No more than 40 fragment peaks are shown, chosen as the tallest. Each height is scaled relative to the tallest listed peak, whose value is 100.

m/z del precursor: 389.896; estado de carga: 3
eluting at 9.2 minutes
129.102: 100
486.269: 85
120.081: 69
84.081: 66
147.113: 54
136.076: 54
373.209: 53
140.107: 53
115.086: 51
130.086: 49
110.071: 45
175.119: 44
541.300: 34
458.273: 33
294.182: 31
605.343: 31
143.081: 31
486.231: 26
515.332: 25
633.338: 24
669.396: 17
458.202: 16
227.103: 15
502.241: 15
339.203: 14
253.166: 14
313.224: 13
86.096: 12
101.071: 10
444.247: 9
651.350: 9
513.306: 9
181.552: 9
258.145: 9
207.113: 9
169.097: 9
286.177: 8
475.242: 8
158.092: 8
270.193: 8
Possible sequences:
* AAATK[Propionyl]KPAPEK (more likely than not)
* AAATKK[Propionyl]PAPEK (less likely)
Peak assignments (top candidate):
  129.102 y1-H2O
  84.081 imm. K-NH3
  147.113 y1
  373.209 y3
  115.086 a2
  130.086 y1-NH3
  541.300 y5
  143.081 b2
  669.396 y6
  444.247 y4
  513.306 y9(2+)
  258.145 y2-H2O

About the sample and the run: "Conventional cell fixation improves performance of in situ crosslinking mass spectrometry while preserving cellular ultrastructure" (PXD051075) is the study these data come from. The study's record names Escherichia coli and Homo sapiens. The sample: strain: A549; material: cells; treatment: 4% formaldehyde fixation; dose: 1 mM labeling reagent; time: 30 min labeling; medium: Ham's F-12K with 10% FBS. Proteolysis: trypsin. Spectra were acquired by HCD fragmentation; the instrument was Orbitrap Eclipse.